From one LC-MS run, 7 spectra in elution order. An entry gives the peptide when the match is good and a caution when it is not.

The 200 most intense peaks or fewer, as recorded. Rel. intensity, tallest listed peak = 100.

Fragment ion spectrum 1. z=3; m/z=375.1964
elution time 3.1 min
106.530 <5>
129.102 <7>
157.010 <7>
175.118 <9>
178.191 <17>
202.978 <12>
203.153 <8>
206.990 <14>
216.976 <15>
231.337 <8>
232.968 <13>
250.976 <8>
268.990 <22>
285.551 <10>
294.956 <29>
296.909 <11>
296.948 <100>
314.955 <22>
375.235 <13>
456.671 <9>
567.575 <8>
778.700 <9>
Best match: no confident match
Precursor neutral mass: 1122.567 Da

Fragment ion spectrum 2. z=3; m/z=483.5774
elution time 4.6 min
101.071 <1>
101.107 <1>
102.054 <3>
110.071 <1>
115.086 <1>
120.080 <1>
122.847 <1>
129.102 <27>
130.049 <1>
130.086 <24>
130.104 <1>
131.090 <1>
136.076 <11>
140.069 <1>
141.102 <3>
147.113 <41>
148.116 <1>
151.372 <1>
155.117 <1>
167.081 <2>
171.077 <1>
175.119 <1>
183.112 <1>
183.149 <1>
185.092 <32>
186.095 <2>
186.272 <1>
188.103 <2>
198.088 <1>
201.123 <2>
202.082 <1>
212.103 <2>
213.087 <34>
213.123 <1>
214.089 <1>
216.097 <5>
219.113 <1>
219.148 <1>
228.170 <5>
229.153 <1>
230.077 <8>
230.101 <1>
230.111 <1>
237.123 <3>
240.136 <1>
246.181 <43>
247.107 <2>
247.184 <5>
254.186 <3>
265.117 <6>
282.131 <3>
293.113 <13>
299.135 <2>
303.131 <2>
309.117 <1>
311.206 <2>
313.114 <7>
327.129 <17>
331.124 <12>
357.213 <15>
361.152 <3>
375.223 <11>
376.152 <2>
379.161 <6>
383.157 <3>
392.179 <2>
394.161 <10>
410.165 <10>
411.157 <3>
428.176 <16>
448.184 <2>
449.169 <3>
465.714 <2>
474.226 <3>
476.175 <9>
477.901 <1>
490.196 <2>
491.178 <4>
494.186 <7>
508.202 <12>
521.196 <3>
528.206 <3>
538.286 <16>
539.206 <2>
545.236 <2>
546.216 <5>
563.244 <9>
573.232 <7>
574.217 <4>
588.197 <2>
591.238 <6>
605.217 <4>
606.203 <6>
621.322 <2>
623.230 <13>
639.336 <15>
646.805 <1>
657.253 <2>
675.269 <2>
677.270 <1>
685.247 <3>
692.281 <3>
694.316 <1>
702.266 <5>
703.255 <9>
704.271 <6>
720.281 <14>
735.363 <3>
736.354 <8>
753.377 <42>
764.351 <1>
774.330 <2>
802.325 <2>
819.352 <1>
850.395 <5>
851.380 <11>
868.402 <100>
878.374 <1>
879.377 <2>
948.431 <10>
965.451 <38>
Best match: no reliable match
Precursor neutral mass: 1447.710 Da

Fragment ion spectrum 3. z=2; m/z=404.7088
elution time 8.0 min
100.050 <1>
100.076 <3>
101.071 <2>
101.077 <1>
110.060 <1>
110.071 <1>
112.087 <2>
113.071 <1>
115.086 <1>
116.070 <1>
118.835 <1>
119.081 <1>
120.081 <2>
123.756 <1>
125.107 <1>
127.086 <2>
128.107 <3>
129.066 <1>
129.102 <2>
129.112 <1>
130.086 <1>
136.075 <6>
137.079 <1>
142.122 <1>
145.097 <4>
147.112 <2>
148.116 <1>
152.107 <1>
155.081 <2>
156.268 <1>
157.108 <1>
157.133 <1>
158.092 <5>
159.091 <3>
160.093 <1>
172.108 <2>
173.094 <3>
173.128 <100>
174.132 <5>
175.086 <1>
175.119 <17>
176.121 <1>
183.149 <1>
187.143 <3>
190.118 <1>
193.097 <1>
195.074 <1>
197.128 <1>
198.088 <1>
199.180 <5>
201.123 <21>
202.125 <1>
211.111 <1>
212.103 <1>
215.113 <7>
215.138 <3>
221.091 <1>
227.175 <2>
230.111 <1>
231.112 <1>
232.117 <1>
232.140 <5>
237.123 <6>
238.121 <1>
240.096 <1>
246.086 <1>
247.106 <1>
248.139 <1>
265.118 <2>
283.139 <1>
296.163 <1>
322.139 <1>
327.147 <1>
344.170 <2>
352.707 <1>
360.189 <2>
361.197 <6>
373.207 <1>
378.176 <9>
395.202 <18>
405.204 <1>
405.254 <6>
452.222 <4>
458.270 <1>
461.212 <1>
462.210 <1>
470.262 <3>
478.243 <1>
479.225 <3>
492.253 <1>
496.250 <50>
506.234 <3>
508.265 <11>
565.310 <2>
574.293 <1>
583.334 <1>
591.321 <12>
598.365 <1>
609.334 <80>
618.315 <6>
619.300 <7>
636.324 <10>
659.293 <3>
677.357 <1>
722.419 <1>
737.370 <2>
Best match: unknown
Precursor neutral mass: 807.403 Da

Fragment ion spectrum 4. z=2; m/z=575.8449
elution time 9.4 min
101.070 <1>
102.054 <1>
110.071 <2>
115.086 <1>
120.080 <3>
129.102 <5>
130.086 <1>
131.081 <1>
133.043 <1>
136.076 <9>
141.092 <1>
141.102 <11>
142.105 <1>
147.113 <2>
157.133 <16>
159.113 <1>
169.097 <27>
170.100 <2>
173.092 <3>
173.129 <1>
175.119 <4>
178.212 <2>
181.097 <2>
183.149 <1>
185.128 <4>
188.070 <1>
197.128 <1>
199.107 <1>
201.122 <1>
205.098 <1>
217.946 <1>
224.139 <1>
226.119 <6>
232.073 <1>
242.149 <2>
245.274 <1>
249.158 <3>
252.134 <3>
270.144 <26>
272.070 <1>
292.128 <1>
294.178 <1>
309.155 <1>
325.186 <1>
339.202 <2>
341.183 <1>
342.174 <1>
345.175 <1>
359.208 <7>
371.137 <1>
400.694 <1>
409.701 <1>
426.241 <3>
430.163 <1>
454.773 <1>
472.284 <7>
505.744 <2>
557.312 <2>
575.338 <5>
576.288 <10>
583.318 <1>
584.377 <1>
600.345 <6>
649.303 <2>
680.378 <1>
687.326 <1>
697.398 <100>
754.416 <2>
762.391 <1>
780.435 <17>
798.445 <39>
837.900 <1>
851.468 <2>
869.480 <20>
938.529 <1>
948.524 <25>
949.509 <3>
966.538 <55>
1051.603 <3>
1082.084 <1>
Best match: unidentified
Precursor neutral mass: 1149.675 Da
Some peaks fit a peptide that may have been co-isolated: ALPATPQLPSR [z=2] - 175.119 [y1] | 185.128 [b2] | 600.345 [y5] | 697.398 [y6] | 798.445 [y7] | 869.480 [y8] | 966.538 [y9]

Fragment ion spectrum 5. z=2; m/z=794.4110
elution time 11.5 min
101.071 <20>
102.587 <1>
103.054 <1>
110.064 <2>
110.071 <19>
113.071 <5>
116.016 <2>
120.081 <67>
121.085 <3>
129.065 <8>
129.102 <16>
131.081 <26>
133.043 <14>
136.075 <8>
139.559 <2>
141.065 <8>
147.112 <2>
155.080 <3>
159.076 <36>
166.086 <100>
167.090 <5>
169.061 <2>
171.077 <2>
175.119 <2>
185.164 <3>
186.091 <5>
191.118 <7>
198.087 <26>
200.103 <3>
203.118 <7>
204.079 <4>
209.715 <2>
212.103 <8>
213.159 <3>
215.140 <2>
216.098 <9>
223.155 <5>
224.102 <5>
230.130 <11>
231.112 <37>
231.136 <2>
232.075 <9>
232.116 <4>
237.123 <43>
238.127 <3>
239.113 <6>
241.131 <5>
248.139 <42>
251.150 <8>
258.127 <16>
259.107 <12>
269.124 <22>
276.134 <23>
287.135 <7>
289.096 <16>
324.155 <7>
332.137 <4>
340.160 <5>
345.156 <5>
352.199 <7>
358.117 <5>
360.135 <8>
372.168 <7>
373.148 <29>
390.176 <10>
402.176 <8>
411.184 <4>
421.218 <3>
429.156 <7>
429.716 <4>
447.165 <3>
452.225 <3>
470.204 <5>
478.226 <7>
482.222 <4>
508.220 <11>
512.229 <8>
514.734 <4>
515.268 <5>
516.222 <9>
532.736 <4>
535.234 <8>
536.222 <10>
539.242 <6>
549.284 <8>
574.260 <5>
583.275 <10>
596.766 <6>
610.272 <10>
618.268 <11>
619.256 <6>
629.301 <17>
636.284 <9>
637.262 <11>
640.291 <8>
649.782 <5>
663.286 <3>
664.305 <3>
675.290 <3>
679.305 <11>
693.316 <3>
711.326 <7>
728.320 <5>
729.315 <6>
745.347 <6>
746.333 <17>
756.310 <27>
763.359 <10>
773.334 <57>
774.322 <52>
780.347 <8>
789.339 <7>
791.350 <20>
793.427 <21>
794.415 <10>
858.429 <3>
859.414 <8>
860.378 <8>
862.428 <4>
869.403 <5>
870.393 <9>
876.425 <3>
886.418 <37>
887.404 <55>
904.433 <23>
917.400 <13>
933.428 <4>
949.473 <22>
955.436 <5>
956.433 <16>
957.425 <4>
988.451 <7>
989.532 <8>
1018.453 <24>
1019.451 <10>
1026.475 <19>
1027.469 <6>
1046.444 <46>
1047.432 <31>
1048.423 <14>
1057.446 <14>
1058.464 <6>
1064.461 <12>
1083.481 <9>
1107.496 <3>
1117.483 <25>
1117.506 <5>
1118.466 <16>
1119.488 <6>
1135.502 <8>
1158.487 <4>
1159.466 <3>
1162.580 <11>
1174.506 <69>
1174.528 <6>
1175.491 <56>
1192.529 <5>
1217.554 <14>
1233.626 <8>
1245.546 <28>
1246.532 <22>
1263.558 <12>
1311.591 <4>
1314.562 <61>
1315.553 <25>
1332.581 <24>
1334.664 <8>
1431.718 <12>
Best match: none found
Precursor neutral mass: 1586.807 Da

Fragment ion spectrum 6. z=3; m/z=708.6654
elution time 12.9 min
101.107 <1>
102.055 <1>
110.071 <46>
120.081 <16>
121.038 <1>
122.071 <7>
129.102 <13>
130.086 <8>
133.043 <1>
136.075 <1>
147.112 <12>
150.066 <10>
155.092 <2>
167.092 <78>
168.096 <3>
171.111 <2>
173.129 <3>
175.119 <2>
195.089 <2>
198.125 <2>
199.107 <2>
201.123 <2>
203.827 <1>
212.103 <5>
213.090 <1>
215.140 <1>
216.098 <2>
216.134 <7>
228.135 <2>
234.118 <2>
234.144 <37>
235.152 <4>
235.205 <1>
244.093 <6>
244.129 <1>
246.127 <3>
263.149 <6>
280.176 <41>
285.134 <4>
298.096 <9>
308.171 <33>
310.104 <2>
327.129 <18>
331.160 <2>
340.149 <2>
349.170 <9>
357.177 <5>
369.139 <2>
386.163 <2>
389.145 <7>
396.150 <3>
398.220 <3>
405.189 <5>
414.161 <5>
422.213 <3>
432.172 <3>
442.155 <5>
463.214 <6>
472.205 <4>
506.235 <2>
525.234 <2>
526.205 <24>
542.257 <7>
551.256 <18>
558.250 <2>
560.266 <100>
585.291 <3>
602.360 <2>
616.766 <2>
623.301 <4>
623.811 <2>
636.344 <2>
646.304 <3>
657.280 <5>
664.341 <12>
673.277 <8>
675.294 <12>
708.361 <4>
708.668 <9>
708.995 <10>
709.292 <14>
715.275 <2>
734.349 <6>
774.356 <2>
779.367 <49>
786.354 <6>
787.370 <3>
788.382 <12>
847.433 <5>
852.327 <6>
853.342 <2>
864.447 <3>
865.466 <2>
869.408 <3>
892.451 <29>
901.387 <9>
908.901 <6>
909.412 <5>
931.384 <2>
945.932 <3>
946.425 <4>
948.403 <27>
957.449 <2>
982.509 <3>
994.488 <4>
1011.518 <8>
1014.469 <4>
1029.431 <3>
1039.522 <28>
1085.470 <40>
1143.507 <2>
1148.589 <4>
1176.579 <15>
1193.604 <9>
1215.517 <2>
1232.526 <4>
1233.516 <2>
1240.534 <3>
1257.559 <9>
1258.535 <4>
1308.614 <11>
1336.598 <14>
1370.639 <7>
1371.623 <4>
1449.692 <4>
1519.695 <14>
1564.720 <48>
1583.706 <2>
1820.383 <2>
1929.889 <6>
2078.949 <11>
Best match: no peptide assigned
Precursor neutral mass: 2122.974 Da

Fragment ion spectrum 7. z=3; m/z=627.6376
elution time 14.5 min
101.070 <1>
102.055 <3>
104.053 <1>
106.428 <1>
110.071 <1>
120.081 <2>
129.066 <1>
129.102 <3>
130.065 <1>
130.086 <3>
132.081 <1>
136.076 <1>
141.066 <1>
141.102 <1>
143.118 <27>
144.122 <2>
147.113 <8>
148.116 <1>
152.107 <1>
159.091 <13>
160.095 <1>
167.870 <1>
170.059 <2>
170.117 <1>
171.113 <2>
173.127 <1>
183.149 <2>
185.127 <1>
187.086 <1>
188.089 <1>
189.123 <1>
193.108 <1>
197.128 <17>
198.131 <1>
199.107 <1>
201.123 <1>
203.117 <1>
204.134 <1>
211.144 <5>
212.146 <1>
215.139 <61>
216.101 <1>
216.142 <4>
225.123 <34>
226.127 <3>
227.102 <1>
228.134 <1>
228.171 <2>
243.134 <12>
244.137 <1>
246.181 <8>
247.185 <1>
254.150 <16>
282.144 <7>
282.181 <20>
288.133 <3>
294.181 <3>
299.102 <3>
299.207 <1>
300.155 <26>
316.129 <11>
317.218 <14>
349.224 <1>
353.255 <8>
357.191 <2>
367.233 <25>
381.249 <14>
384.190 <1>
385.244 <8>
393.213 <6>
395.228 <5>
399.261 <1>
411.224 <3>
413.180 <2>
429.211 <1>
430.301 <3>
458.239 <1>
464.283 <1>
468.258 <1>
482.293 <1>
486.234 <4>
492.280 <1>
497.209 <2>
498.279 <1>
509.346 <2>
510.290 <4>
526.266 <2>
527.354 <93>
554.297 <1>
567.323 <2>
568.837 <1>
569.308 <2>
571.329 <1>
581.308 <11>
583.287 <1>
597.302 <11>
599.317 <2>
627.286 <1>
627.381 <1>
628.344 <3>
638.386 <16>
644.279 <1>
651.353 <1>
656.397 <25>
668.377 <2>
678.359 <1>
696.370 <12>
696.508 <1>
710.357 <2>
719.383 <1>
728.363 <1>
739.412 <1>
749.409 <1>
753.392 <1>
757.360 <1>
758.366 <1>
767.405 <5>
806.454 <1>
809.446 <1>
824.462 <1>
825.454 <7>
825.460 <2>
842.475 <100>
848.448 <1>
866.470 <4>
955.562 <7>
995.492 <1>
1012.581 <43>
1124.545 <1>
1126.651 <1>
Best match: none found
Precursor neutral mass: 1879.891 Da

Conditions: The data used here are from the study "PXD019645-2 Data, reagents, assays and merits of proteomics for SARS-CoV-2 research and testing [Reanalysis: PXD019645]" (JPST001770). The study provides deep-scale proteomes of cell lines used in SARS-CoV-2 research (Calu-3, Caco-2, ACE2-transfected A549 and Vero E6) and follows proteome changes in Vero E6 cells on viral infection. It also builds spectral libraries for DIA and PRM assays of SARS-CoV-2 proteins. Digestion: trypsin. The instrument was Orbitrap Fusion Lumos.